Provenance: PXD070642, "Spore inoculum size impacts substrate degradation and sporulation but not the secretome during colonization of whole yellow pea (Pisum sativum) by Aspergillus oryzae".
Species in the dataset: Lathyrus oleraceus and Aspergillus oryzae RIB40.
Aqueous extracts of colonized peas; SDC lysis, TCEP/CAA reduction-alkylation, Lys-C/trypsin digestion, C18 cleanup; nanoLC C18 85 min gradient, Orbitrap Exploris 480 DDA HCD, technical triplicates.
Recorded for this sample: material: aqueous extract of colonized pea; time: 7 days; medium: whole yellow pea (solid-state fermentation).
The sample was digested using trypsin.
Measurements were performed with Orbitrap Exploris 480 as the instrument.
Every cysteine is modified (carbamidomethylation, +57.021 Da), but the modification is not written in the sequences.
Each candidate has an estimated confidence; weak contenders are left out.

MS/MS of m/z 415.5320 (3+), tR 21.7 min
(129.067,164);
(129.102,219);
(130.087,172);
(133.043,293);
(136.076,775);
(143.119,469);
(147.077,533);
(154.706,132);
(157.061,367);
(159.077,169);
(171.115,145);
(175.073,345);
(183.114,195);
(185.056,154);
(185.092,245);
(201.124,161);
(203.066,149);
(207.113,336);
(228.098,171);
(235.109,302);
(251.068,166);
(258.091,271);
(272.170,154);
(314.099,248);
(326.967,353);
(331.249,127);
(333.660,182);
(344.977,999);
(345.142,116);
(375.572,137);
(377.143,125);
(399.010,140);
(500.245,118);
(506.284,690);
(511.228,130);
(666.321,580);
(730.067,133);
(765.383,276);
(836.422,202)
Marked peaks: 272.170 y2 +PR, 506.284 y4 +PH, 666.321 y5 +C, 333.660 y5^2, 765.383 y6 +V, 836.422 y7 +A, 500.245 y8^2 +Y, 175.073 b2 +SS, 157.061 b2-18, 228.098 b3-18, 147.077 a2, 159.077 internal-SA, 207.113 internal-AY-28, 235.109 internal-AY, 258.091 internal-CP, 133.043 immonium C(cam), 136.076 immonium Y
Shortlist:
#1 SSAYAVCPHPR (almost certain)
Monoisotopic mass: 1243.5768 Da
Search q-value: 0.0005
Organism: Aspergillus oryzae
Cleavage: one end was not made by the enzyme
Order taken from the database: P8-H9, P10-R11